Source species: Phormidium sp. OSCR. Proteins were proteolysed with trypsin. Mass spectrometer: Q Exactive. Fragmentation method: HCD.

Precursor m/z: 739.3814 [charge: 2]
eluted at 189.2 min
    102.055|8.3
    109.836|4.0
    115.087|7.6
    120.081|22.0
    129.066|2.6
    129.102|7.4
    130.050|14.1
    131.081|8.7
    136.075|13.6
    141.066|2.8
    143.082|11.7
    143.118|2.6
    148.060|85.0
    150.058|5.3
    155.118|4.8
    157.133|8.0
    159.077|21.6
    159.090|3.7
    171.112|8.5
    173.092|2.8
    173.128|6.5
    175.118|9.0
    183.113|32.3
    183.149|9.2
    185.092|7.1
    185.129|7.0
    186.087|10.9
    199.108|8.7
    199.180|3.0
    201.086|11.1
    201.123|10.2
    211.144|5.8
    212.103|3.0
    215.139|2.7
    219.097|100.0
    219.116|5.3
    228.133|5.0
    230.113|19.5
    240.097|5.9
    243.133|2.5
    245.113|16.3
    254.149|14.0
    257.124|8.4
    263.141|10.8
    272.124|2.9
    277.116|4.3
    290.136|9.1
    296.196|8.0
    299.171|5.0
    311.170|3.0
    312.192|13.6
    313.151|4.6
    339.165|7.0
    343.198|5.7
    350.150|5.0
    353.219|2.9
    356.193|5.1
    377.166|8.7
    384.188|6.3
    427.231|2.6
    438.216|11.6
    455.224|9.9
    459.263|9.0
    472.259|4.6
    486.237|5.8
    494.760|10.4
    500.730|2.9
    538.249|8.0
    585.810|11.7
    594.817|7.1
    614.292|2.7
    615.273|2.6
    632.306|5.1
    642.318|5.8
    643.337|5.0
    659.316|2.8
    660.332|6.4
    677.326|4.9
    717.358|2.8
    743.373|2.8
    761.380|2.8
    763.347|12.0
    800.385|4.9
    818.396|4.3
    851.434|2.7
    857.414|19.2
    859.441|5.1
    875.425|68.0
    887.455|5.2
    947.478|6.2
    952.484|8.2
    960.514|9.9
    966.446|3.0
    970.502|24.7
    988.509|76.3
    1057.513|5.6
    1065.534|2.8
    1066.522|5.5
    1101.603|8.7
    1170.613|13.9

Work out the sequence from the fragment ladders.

Given a precursor m/z of 739.3814 and a charge of 2+, the neutral mass equals 1476.748 Da.

The y series is read from the C-terminus and starts from water plus a proton (19.018):
y1 148.060: +129.042 = E
y2 219.097: +71.037 = A
y3 290.136: +71.039 = A
y4 377.166: +87.030 = S
From the final y ion to the whole peptide (MH+): 1100.59 = a gap of unknown composition

b-ion ladder, read starting at the N-terminus, from a single proton (1.007):
b2 199.108: +198.101 = a gap that fits P + T (order open)
b3 312.192: +113.084 = L/I
b4 459.263: +147.071 = F
b ion 660.332: +201.069 = a gap that fits N + S (order open)
b ion 761.380: +101.048 = T
b ion 818.396: +57.016 = G
b ion 875.425: +57.029 = G
b ion 988.509: +113.084 = L/I
b ion 1101.603: +113.094 = L/I

Putting the steps together: <198.101>LF<201.069>TGGLLSAAE. This is not a full sequence. Mass does not tell L from I, so L stands for either.

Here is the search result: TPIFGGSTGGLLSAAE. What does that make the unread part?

TP accounts for the 198.101 gap (calc. 198.100).
GGS accounts for the 201.069 gap (calc. 201.075).
The peptide's calculated mass is 1476.746 Da.

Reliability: confident, 99%
Peak annotations: y1 (148.060); y2 (219.097); y3 (290.136); y4 (377.166); b2 (199.108); b3 (312.192); b4 (459.263); b7 (660.332); b8 (761.380); b9 (818.396); b10 (875.425); b11 (988.509); b12 (1101.603); y1-18 (130.050); y2-18 (201.086); y3-18 (272.124); b7-18 (642.318); b8-18 (743.373); b10-18 (857.414); b11-18 (970.502); b13-18 (1170.613); a2 (171.112); a11 (960.514); int(AA-28) (115.087); int(TG-28) (131.081); int(TG-18) (141.066); int(AA) (143.082); int(TG) (159.077); int(LS-28) (173.128); int(LS-18) (183.113); int(PI-28) (183.149); int(LS) (201.123); int(PI) (211.144); int(SAA-18) (212.103); int(GGL) (228.133); int(SAA) (230.113); int(LSAA) (343.198); immonium E (102.055); immonium F (120.081)